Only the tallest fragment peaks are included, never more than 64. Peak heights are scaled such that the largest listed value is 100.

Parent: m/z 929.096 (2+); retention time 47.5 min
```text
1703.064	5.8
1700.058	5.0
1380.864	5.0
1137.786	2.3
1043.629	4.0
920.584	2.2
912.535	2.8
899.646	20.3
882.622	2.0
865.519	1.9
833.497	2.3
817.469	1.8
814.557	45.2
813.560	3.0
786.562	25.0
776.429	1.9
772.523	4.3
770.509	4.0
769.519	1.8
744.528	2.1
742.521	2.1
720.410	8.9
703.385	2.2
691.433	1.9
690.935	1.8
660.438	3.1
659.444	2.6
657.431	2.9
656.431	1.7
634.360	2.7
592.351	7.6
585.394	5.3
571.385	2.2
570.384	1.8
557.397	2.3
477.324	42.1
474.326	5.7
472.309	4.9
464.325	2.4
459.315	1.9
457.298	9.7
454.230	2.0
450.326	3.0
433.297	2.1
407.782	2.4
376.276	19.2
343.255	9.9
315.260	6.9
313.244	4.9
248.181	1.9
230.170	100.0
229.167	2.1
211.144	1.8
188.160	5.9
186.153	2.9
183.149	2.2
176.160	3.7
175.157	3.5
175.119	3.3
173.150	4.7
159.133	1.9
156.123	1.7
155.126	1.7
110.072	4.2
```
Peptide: [+229.1629]-LNK[+229.1629]IPIQDTK[+229.1629] [99%]
Monoisotopic mass: 1856.1704 Da | Share of listed intensity explained: 70% | Cleavages seen: 8 of 9 | Protein: Titin (Ttn, A2ASS6) | Organism: Mus musculus | Precursor neutral mass: 1856.177 Da | Residues the ladder does not order: I4-P5
Annotated peaks: 183.149 -> int IP-CO, 211.144 -> int IP, 230.170 -> intact tag, 315.260 -> a(1), 343.255 -> b(1), 376.276 -> y(1), 454.230 -> int PIQD, 457.298 -> b(2), 459.315 -> y(2)-H2O, 472.309 -> int NK[+229.1629], 477.324 -> y(2), 585.394 -> int NK[+229.1629]I, 592.351 -> y(3), 690.935 -> b(8)^2+, 691.433 -> b(8)^2+ isotope, 703.385 -> y(4)-NH3, 720.410 -> y(4), 786.562 -> a(3), 814.557 -> b(3), 833.497 -> y(5), 912.535 -> y(6)-H2O, 920.584 -> precursor-NH3^2+, 1043.629 -> y(7), 1137.786 -> b(6), 1380.864 -> b(8)

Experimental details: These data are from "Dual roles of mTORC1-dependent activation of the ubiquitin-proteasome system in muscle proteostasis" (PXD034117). The sample originates from Mus musculus. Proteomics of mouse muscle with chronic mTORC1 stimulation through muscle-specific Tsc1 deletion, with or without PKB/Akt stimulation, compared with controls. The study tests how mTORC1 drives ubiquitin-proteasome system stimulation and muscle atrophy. Conditions of this sample: material: skeletal muscle. The proteins were cleaved with trypsin. Acquisition was done on Q Exactive HF.